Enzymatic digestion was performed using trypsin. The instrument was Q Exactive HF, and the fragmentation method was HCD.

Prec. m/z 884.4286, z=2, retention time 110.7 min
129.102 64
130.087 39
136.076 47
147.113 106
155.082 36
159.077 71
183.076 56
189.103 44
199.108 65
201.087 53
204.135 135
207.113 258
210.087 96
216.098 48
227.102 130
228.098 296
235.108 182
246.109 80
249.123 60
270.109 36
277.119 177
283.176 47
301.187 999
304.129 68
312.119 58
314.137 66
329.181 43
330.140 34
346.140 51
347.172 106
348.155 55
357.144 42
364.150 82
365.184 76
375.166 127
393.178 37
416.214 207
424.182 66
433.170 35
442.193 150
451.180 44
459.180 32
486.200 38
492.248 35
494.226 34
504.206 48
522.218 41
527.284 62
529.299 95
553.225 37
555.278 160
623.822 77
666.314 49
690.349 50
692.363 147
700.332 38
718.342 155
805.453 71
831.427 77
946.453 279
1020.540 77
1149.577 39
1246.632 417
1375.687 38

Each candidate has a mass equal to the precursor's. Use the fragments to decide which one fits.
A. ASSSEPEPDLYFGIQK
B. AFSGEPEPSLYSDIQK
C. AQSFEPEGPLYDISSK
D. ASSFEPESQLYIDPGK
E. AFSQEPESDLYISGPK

It's D: ASSFEPESQLYIDPGK. Totals of matched b and y ions: 3 for A, 1 for B, 1 for C, 16 for D and 2 for E.

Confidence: confident
Peak assignments:
* 129.10 = y1-H2O
* 130.09 = y1-NH3
* 136.08 = Y immonium
* 147.11 = y1
* 155.08 = internal-PG
* 159.08 = b2
* 199.11 = internal-EP-CO
* 204.14 = y2
* 207.11 = internal-SF-CO
* 216.10 = internal-SQ
* 227.10 = internal-EP
* 228.10 = b3-H2O
* 235.11 = internal-SF
* 246.11 = b3
* 249.12 = internal-FE-CO
* 270.11 = internal-DPG
* 277.12 = internal-FE
* 283.18 = y3-H2O
* 301.19 = y3
* 314.14 = internal-PES
* 329.18 = internal-SQL
* 346.14 = internal-SFE-H2O
* 364.15 = internal-SFE
* 365.18 = a4
* 375.17 = b4-H2O
* 393.18 = b4
* 416.21 = y4
* 442.19 = internal-PESQ
* 451.18 = internal-SSFE
* 492.25 = internal-SQLY
* 494.23 = a5
* 504.21 = b5-H2O
* 522.22 = b5
* 529.30 = y5
* 555.28 = internal-PESQL
* 623.82 = y11++
* 692.36 = y6
* 718.34 = internal-PESQLY
* 805.45 = y7
* 1020.54 = y9
* 1149.58 = y10
* 1246.63 = y11
* 1375.69 = y12